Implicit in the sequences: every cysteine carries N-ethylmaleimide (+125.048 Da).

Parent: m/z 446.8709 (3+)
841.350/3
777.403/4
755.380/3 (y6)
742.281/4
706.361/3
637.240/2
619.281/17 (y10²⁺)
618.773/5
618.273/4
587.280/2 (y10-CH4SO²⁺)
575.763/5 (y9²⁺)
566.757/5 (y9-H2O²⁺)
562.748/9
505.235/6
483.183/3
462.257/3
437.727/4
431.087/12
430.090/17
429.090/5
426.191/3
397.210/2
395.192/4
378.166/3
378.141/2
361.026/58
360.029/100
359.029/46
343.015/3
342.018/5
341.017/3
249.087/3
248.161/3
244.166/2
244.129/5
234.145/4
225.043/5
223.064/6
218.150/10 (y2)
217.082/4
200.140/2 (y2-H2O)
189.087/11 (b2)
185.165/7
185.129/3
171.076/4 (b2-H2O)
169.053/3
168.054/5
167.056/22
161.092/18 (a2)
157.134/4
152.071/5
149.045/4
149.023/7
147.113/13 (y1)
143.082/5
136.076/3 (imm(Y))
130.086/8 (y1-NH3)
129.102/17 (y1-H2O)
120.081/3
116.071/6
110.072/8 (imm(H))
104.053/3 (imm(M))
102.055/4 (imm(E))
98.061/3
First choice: TSEEHM[Oxidation]QVYAK (99%)
Chemical formula: C56H87N15O21S | Precursor error: -1.0 ppm | Explained intensity: 24% | Backbone bonds with an ion: 5 of 10 | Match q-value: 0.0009 | Neutral mass: 1337.591 Da

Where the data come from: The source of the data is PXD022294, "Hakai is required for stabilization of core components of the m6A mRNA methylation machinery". Origin (species): Drosophila melanogaster. Experimental condition: strain: S2R+; material: cells; genotype: control knockdown (lacZ dsRNA). Digestion was done with trypsin. Measured on Q Exactive Plus (HCD).